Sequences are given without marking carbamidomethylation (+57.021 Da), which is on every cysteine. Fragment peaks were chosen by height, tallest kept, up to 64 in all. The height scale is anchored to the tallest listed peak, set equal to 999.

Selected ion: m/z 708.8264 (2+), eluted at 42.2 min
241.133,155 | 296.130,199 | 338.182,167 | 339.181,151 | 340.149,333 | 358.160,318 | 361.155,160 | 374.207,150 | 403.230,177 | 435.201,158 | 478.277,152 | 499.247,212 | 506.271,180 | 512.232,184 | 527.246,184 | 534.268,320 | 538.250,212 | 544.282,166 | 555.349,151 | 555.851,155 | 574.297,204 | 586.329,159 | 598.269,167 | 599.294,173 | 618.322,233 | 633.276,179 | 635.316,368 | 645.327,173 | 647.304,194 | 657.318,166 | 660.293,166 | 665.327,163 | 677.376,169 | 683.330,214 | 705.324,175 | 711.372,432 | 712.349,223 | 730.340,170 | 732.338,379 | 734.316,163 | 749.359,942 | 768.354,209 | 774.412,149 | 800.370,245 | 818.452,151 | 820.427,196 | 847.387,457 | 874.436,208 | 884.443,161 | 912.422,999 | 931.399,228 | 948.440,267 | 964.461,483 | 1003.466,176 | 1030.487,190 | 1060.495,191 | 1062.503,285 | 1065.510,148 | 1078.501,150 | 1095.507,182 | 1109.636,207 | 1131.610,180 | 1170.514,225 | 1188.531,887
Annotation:
403.230: y3 +VER
534.268: y4 +M
635.316: y5 +T
749.359: y6 +N
912.422: y7 +Y
1188.531: y9 +EF
358.160: b3 +EVE
732.338: y6-NH3
1170.514: y9-H2O
340.149: b3-H2O
Proposed peptide: EVEFYNTMVER
Estimated confidence: secure, 99%
Molecular formula: C62H93N15O21S
Precursor mass error: -0.6 ppm
Explained intensity: 32%
Precursor neutral mass: 1415.638 Da

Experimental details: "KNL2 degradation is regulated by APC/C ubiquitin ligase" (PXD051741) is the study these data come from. The sample was sourced from Arabidopsis thaliana. Recorded for this sample: extract: IgG bead affinity purification, in-gel tryptic digest. For digestion, trypsin was used. Recorded on maXis.